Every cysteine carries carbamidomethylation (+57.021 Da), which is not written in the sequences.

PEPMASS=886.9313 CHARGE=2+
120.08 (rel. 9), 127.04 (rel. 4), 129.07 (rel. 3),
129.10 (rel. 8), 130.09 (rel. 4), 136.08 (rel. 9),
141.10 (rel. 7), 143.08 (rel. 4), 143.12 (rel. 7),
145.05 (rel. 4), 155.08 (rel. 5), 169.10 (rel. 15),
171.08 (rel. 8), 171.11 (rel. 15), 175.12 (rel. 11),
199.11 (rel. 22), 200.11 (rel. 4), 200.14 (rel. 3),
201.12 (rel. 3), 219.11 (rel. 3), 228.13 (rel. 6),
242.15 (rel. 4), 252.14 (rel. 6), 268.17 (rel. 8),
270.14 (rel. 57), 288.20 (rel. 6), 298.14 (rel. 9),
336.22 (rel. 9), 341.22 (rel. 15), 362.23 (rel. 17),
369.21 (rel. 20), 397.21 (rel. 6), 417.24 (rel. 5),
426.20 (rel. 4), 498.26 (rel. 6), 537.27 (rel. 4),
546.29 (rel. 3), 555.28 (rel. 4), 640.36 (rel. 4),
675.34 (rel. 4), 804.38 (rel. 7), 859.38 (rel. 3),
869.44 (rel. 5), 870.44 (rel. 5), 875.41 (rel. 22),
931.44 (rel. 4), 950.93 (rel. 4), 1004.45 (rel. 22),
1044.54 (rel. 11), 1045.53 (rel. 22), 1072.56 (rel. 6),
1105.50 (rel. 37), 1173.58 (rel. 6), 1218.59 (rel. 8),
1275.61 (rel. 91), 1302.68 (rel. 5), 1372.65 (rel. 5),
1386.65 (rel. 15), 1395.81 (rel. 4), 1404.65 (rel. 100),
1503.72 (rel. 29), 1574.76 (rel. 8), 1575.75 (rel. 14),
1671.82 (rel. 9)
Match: TPAVEGLTEAEEEELR
Posterior probability: 99%
Calculated monoisotopic mass: 1771.8476 Da; Precursor error: +0.3 ppm; Matched intensity: 72%; Backbone bonds with an ion: 15 of 15; Source protein: Tumor protein D54 (TPD52L2, O43399); Residues: 35-50; Order not shown by the fragments: none
Marked peaks: 1404.65 y12; 1275.61 y11; 270.14 b3; 1105.50 y9; 1503.72 y13; 199.11 b2; 1004.45 y8; 875.41 y7; 369.21 b4; 171.11 a2; 1386.65 y12-H2O; 169.10 int(PA); 341.22 a4; 175.12 y1; 1671.82 y15; 1218.59 y10; 268.17 int(PAV); 1574.76 y14; 141.10 int(PA-CO); 804.38 y6; 252.14 b3-H2O; 397.21 int(PAVE); 288.20 y2; 498.26 b5; 417.24 y3; 675.34 y5; 242.15 a3; 555.28 b6; 537.27 b6-H2O; 546.29 y4

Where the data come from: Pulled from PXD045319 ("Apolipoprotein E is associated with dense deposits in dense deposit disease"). The sample analysed here came from Homo sapiens. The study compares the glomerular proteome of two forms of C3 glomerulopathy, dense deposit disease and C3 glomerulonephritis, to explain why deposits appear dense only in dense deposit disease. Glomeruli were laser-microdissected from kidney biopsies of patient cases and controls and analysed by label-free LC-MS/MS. Recorded for this sample: material: laser-microdissected glomeruli (FFPE kidney biopsy). Enzyme used for proteolysis: trypsin.